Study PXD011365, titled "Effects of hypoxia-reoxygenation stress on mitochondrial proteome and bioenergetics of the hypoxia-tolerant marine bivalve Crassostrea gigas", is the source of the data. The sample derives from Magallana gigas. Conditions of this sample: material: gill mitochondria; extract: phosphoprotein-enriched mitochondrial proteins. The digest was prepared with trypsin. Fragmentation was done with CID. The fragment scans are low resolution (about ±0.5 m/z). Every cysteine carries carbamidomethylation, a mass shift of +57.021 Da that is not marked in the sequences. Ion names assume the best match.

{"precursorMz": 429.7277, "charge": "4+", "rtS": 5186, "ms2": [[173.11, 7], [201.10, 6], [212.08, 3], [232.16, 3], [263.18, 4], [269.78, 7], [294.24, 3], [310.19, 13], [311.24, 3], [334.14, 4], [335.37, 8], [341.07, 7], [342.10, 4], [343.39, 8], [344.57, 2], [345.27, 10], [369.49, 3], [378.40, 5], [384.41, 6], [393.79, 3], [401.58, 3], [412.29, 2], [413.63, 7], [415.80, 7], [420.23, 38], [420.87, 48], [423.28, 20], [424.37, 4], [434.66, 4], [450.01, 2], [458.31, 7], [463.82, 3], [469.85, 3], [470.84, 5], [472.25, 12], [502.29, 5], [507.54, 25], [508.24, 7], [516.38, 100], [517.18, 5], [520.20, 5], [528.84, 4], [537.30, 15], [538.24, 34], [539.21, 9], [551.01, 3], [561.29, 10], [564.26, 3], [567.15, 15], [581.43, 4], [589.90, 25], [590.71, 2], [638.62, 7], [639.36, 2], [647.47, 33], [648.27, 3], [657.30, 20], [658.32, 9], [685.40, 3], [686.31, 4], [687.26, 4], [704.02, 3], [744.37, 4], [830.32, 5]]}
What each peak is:
| m/z | ion |
|---|---|
| 310.19 | y2+ +YK |
| 423.28 | y3+ +L |
| 538.24 | y4+ +D |
| 685.40 | y5+ +F |
| 516.38 | b9++ |
| 589.90 | b10++ +F |
| 647.47 | b11++ +D |
| 472.25 | y7-H2O++ |
| 424.37 | y3+ isotope |
| 539.21 | y4+ isotope |
Sequence: QAHIPHALYFDLYK
Assignment confidence: high
Modified residues: none | Theoretical neutral mass: 1714.8831 Da | Bond coverage: 4 of 13 | Source protein: Rhodanese domain-containing protein (A0A8W8I9F3) | Protein's organism: Magallana gigas | Measured neutral mass: 1714.882 Da